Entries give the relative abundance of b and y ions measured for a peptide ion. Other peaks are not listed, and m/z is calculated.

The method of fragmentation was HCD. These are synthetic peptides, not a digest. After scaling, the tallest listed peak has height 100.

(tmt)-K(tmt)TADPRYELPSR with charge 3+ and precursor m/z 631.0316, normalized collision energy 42
175.1190 31 = y1+
262.1510 1 = y2+
359.2037 8 = y3+
437.7736 7 = b4++
460.7511 3 = y7++
472.2878 12 = y4+
509.2774 100 = y8++
587.4281 9 = b1+
601.3304 5 = y5+
688.4758 3 = b2+
759.5129 5 = b3+
764.3937 19 = y6+
874.5399 39 = b4+

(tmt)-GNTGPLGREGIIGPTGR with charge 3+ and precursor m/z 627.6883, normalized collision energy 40
175.1190 52 = y1+
232.1404 11 = y2+
287.1917 9 = b1+
333.1881 3 = y3+
401.2346 17 = b2+
430.2408 18 = y4+
487.2623 70 = y5+
491.7852 20 = b8++
502.2823 16 = b3+
528.3015 3 = y10++
556.3065 8 = b9++
556.8122 8 = y11++
559.3038 100 = b4+
584.8173 27 = b10++
600.3464 50 = y6+
613.3542 20 = y12++
641.3593 52 = b11++
656.3565 5 = b5+
661.8806 10 = y13++
690.3913 17 = y14++
697.9013 25 = b12++
713.4304 12 = y7+
726.4120 63 = b13++
740.9152 11 = y15++
769.4406 25 = b6+
770.4519 56 = y8+
774.9384 2 = b14++
797.9366 9 = y16++
825.4623 11 = b15++
826.4620 31 = b7+
853.9730 23 = b16++
899.4945 41 = y9+
1168.6272 2 = b10+
1281.7113 5 = b11+

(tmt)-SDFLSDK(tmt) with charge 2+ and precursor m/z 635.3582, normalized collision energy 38
317.2022 15 = b1+
376.2757 100 = y1+
432.2292 73 = b2+
491.3027 12 = y2+
578.3347 33 = y3+
579.2976 29 = b3+
691.4188 15 = y4+
692.3817 22 = b4+
779.4137 8 = b5+
838.4872 27 = y5+
894.4406 38 = b6+
953.5141 9 = y6+

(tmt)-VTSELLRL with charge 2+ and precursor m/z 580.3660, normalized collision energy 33
132.1019 4 = y1+
288.2030 6 = y2+
329.2386 48 = b1+
401.2871 10 = y3+
430.2863 10 = b2+
514.3712 41 = y4+
514.8187 100 = b7++
517.3184 10 = b3+
646.3609 81 = b4+
730.4457 13 = y6+
759.4450 79 = b5+
831.4935 61 = y7+
872.5291 30 = b6+

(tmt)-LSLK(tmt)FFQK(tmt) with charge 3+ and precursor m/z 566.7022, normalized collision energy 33
343.2543 49 = b1+
376.2757 45 = y1+
430.2863 19 = b2+
450.8178 56 = b4++
504.3343 35 = y2+
524.3520 47 = b5++
578.3682 29 = y5++
597.8862 47 = b6++
634.9102 22 = y6++
651.4027 26 = y3+
661.9155 26 = b7++
678.4262 100 = y7++
798.4711 23 = y4+
1194.7651 2 = b6+